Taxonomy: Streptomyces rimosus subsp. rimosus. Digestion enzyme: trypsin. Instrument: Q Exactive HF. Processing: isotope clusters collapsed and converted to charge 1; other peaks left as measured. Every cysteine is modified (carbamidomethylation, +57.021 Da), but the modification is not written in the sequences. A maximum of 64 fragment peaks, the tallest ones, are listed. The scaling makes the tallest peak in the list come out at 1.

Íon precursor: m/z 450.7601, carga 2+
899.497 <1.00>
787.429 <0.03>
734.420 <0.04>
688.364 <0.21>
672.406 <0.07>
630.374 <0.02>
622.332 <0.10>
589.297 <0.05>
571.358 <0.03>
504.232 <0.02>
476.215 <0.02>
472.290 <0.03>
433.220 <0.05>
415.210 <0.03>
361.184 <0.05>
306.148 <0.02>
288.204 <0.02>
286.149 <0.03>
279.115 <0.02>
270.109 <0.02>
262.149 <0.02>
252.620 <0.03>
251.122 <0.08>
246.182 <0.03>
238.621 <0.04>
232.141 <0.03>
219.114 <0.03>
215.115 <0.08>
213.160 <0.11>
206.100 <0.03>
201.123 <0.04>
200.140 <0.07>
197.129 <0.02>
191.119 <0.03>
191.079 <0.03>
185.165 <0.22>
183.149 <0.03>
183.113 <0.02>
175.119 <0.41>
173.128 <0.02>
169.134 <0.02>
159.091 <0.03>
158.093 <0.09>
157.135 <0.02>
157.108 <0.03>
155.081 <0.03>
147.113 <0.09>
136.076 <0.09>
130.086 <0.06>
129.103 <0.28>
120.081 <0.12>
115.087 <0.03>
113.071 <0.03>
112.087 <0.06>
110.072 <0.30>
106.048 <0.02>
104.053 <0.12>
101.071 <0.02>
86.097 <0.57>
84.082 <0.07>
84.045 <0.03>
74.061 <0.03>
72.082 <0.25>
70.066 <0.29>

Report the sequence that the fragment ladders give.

In neutral form, the 2+ precursor at m/z 450.7601 has a mass of 899.506 Da.

y ladder, read from the C-terminal end, beginning with water plus a proton (19.018):
y1 175.119: +156.101 = R
y2 232.141: +57.022 = G
y3 361.184: +129.043 = E
y4 476.215: +115.031 = D
y5 589.297: +113.082 = L/I
y6 688.364: +99.067 = V
y7 787.429: +99.065 = V
How far from the last y ion to MH+? 113.08 = L/I

Sequence matched: IVVLDEGR (theoretical mass 899.508 Da). The ladders do not distinguish L from I.

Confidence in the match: secure, 99%
Matched peaks:
  72.082 immonium V
  84.045 immonium E-H2O
  86.097 immonium L/I
  112.087 immonium R-NH3
  157.108 y1-H2O
  158.093 y1-NH3
  175.119 y1
  185.165 a2
  213.160 b2
  215.115 y2-NH3
  232.141 y2
  286.149 y5-H2O²⁺
  361.184 y3
  476.215 y4
  589.297 y5
  688.364 y6
  787.429 y7